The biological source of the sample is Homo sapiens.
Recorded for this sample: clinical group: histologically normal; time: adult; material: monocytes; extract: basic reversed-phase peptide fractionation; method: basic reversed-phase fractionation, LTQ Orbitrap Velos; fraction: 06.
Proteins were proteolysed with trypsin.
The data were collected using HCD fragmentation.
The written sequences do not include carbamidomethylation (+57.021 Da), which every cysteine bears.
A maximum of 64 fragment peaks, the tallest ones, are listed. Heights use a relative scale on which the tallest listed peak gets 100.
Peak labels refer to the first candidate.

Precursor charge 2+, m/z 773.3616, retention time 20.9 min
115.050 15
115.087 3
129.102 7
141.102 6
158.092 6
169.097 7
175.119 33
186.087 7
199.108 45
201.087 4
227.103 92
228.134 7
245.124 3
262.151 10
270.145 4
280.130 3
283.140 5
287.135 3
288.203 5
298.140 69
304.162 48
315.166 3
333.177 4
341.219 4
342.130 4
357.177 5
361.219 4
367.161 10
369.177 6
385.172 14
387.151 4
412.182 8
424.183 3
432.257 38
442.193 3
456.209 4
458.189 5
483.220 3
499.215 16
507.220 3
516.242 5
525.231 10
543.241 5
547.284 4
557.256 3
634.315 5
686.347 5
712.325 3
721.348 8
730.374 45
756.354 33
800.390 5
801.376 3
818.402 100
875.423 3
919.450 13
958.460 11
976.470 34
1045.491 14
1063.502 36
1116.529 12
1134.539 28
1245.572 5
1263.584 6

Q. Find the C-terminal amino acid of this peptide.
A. R = arginine.

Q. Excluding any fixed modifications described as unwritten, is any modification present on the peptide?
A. Yep: carbamylation on the N-terminus.

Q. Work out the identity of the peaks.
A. 115.050 -> b1+, 141.102 -> internal AP-CO, 158.092 -> a2+, 169.097 -> internal AP, 175.119 -> y1+, 186.087 -> b2+, 199.108 -> internal TP, 201.087 -> internal EA, 227.103 -> internal PE, 245.124 -> y2-NH3+, 262.151 -> y2+, 280.130 -> internal APE-H2O, 283.140 -> b3+, 298.140 -> internal APE, 361.219 -> y3+, 369.177 -> internal APEA, 385.172 -> internal PEAS, 387.151 -> internal PSSD, 412.182 -> b4+, 432.257 -> y4+, 442.193 -> internal PEASG, 458.189 -> internal PSSDA, 483.220 -> b5+, 543.241 -> internal PEASGT, 547.284 -> y5+, 557.256 -> internal PSSDAV, 634.315 -> y6+, 721.348 -> y7+, 800.390 -> y8-H2O+, 801.376 -> y8-NH3+, 818.402 -> y8+, 919.450 -> y9+, 958.460 -> y10-H2O+, 976.470 -> y10+, 1045.491 -> y11-H2O+, 1063.502 -> y11+, 1116.529 -> y12-H2O+, 1134.539 -> y12+, 1245.572 -> y13-H2O+, 1263.584 -> y13+

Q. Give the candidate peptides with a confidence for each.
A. [Carbamyl]-AAPEASGTPSSDAVSR
P(correct): 99%

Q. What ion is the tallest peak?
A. Ion y8+ is the peak at m/z 818.402: the last 8 residues (PSSDAVSR), charge 1+.

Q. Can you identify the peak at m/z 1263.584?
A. At m/z 1263.584: y13+, corresponding to the last 13 residues (EASGTPSSDAVSR), charge 1+.